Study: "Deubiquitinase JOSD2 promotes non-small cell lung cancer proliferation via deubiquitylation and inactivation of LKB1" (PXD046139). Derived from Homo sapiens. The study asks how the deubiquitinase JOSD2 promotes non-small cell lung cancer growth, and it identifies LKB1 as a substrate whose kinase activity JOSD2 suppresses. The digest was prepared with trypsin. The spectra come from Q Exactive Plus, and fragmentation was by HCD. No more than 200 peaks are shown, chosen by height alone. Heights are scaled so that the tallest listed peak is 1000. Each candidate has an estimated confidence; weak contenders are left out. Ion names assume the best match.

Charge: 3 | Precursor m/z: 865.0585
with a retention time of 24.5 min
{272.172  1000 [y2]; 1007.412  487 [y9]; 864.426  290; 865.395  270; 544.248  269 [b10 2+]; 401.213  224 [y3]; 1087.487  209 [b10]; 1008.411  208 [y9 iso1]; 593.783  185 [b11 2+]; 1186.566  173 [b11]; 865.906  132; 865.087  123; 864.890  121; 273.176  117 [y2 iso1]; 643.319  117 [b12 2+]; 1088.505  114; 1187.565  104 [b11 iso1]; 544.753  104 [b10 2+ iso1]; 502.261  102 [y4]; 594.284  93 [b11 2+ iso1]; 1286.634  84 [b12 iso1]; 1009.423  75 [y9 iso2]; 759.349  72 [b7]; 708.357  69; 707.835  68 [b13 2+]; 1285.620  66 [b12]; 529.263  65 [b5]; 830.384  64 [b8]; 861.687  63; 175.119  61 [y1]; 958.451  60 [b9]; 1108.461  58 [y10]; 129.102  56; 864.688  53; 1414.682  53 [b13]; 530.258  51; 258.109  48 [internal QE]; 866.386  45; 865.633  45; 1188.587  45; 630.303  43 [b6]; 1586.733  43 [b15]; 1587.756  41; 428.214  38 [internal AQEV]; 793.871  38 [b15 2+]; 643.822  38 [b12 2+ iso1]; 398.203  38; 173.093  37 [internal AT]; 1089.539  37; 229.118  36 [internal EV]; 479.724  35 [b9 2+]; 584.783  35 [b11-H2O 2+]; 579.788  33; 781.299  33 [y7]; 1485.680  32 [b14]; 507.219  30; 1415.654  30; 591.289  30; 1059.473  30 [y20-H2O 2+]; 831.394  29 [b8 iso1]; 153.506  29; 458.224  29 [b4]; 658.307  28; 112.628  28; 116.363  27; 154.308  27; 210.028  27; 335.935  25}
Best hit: KAEEATEAQEVVEATPEGAC(+47.98)TEPR
Assignment confidence: 85%
Other candidates: something else, probability 15%
Chemical formula: C104H169N29O46S
Bond coverage: 17 of 23
Species: Homo sapiens
Observed mass: 2592.154 Da
Stretches of unproven order: K1-E4, P16-E17, G18-C20